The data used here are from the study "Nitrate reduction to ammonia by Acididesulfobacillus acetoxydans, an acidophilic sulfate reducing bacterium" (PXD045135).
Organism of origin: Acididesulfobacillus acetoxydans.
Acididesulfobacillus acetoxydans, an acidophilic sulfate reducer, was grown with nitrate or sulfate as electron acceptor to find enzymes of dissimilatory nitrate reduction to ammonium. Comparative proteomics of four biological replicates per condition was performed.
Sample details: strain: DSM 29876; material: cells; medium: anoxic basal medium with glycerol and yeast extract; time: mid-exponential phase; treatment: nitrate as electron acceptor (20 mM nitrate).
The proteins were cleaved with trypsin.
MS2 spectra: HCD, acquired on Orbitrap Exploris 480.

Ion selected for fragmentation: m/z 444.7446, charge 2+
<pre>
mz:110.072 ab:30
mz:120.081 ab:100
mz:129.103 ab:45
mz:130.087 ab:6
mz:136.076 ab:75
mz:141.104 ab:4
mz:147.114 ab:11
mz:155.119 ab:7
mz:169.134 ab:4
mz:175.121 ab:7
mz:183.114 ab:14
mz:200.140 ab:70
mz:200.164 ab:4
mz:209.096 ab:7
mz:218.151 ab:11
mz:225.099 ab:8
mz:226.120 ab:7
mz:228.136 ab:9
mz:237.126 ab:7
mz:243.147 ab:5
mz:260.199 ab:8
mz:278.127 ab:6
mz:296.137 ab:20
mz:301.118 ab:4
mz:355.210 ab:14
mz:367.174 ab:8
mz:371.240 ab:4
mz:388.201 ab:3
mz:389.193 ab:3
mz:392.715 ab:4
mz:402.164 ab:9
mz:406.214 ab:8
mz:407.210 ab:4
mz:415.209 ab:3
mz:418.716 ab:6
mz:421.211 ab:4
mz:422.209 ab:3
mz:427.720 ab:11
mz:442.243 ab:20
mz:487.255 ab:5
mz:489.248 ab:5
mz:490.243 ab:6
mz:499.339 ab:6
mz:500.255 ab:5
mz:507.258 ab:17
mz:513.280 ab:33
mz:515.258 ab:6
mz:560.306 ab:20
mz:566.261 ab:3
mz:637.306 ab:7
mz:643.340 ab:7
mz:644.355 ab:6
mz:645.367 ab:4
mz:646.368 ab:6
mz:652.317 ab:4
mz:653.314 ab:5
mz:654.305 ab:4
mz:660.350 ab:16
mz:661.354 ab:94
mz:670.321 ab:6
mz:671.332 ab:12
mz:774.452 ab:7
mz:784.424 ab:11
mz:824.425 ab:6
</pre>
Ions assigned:
y1 147.11
y2 260.20
y5 560.31
y6 661.35
b2 228.14
y1-H2O 129.10
y1-NH3 130.09
y6-H2O 643.34
a2 200.14
internal DGQ 301.12
internal TDGQ 402.16
Ranked matches:
- NLTDGQLK [fairly confident, 95%]
Modifications: none | Monoisotopic mass: 887.4712 Da | Matched intensity: 32% | Bonds covered: 4 of 7 | Protein: Dipeptidase 2 (DEACI_0363, A0A8S0W4K6) | Residues: 208-215 | Organism: Acididesulfobacillus acetoxydans | Order taken from the database: N1-L2, D4-Q6
Another precursor seems to contribute: NKYTYFASHAK [z=3] - y2 218.15, b2 243.15, y3 355.21, b3 406.21, y4 442.24, b4 507.26, y5 513.28, y6 660.35, b5 670.32